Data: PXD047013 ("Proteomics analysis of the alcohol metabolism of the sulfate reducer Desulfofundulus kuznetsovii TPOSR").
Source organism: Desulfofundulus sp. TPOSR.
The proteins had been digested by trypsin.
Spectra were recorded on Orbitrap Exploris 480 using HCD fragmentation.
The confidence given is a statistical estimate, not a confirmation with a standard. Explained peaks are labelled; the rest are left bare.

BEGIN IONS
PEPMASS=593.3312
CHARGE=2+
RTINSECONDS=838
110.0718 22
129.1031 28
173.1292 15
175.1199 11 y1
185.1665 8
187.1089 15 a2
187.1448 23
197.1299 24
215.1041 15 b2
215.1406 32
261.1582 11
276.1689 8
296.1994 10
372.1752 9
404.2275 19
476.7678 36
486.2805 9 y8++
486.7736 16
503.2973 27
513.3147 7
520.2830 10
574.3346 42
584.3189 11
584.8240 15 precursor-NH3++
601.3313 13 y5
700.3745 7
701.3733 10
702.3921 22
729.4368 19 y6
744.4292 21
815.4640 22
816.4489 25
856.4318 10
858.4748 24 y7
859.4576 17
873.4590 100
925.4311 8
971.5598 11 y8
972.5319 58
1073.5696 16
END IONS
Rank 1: DVIEKEVTPR
Conf.: 99%
PTMs: none; Error: +6.5 ppm; Protein match: Transcription termination/antitermination protein NusA (nusA, A0A1M6B4K7); Residues: 91-100; Neutral mass: 1184.648 Da; Peptide ends: one end was not made by the enzyme; Order taken from the database: D1-V2, E6-P9